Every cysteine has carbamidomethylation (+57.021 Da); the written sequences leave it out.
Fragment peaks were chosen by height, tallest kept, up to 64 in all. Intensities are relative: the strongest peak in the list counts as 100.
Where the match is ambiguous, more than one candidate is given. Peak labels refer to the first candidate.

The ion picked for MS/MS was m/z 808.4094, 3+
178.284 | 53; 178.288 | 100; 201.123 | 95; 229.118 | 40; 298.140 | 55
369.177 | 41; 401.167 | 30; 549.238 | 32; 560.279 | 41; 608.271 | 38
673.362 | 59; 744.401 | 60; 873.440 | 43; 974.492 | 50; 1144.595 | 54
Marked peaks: 560.279 [y(5)]; 673.362 [y(6)]; 744.401 [y(7)]; 873.440 [y(8)]; 974.492 [y(9)]; 1144.595 [y(11)]; 229.118 [b(2)]; 298.140 [b(3)-H2O]; 369.177 [b(4)-H2O]; 201.123 [a(2)]; 608.271 [internal PFYAE]
Proposed sequence: DLSAPFYAELTAGLTEALEAQGR
How sure: 90%
Modified residues: none; Intensity explained: 73%; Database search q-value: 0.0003; Protein: Maltose regulon regulatory protein MalI (malI, P18811); Taxon: Escherichia coli; Precursor neutral mass: 2422.206 Da; Stretches of unproven order: D1-L2, S3-A12, G13-L14, E19-R23

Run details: Species sampled: Escherichia coli. The study develops and validates false-discovery-rate estimation for protein-protein interactions identified by crosslinking mass spectrometry in E. coli. In this dataset, complexes affinity-purified from E. coli K12 strains with endogenously SPA-tagged RpoB, NusG or YacL were crosslinked with the photoactivatable crosslinker sulfo-SDA. Crosslinked peptides were separated by size exclusion and acquired per fraction in duplicate injections to map the binding site of YacL on RNA polymerase. Recorded for this sample: run type: fraction series; strain: K12; material: affinity pull-down eluate from cell lysate; genotype: SPA-tagged nusG; treatment: anti-FLAG pull-down, bait NusG; extract: sulfo-SDA crosslinked tryptic peptides, peptide size exclusion fraction; fraction: SEC fraction 07. The digest was prepared with trypsin. What were the spectra measured on? Orbitrap Fusion Lumos.